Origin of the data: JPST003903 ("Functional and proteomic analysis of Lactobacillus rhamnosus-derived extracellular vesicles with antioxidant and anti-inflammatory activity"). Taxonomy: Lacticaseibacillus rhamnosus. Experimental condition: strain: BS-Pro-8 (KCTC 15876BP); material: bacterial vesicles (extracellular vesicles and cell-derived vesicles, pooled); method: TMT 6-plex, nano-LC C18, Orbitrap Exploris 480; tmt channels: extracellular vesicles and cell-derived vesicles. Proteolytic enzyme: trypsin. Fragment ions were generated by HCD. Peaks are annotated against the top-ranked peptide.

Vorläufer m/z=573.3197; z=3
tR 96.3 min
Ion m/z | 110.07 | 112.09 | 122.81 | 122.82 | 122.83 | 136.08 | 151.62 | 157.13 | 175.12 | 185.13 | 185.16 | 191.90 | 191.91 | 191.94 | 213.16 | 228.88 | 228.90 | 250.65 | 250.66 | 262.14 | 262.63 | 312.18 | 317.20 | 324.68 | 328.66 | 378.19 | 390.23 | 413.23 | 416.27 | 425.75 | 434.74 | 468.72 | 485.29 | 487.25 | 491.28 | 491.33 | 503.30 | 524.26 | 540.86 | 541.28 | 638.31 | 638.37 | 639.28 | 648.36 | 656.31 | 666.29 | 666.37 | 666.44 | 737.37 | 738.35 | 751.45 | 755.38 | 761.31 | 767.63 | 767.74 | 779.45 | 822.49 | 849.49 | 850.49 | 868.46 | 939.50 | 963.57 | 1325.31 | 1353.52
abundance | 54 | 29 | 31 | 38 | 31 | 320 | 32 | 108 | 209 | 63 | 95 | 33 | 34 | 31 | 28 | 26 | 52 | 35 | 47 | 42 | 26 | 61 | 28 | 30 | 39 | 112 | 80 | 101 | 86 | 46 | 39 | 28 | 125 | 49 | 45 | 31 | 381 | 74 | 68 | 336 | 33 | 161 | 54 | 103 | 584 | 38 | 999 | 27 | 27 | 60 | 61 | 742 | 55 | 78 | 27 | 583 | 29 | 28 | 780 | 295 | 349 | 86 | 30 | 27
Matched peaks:
y1: 175.12
y2: 312.18
y3: 413.23
y4: 541.28
y5: 656.31
y5(2+): 328.66
y6: 755.38
y6(2+): 378.19
y7: 868.46
y7(2+): 434.74
y8: 939.50
b1: 317.20
b2: 416.27
b3: 503.30
b4: 666.37
b5: 779.45
b6: 850.49
b7: 963.57
y4-NH3: 524.26
y4-H2O(2+): 262.14
y4-NH3(2+): 262.63
y5-H2O: 638.31
y5-NH3: 639.28
y6-H2O: 737.37
y6-NH3: 738.35
b3-H2O: 485.29
b4-H2O: 648.36
a4: 638.37
a5: 751.45
a6: 822.49
int(LA-CO): 157.13
int(LA): 185.13
int(IV-CO): 185.16
int(IV): 213.16
imm. H: 110.07
imm. R-NH3: 112.09
imm. Y: 136.08
Interpretation: [TMT6plex]-SVSYLAIVDQTHR
Posterior probability: 0.99
Competing matches: n/a
Modified residues: a TMT 6/10/11-plex tag on the N-terminus
Calculated monoisotopic mass: 1716.9362 Da
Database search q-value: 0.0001